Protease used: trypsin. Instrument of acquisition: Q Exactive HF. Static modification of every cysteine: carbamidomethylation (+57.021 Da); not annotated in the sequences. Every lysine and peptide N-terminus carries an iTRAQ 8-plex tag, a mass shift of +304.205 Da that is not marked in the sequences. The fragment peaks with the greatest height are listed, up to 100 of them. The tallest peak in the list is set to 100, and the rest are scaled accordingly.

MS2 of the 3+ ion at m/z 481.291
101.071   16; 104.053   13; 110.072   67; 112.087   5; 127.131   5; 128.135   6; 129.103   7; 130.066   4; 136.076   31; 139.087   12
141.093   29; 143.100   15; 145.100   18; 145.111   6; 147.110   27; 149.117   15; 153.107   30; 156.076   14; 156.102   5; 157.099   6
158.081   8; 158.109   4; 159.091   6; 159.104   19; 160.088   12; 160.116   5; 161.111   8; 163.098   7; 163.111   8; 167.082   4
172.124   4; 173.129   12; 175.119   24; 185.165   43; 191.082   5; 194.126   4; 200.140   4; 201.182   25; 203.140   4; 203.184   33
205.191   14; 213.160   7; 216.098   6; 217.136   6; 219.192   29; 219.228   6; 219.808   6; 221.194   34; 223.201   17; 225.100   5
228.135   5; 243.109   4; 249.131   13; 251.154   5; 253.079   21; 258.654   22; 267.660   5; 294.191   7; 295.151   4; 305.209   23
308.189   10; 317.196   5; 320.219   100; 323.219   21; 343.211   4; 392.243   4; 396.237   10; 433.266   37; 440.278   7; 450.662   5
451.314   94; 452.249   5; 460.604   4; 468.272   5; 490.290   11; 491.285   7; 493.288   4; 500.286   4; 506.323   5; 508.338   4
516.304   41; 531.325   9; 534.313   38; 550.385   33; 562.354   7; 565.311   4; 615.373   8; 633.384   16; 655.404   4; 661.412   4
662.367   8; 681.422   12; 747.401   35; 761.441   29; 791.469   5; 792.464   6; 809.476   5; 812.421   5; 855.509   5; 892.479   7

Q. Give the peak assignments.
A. 451.314 [y1], 550.385 [y2], 681.422 [y3], 809.476 [y4], 433.266 [b1], 534.313 [b2], 633.384 [b3], 761.441 [b4], 892.479 [b5], 791.469 [y4-H2O], 792.464 [y4-NH3], 516.304 [b2-H2O], 615.373 [b3-H2O], 506.323 [a2], 101.071 [imm. Q], 104.053 [imm. M], 305.209 [intact tag]

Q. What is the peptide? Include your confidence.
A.
* QTVQMVK [99%]

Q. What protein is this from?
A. Sphingomyelin phosphodiesterase B (C7M84_008974, A0A3R7QMX9), residues 102 to 108.

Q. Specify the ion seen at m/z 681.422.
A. m/z: 681.422 | Ion: y3 | Description: the last 3 residues (MVK), charge 1+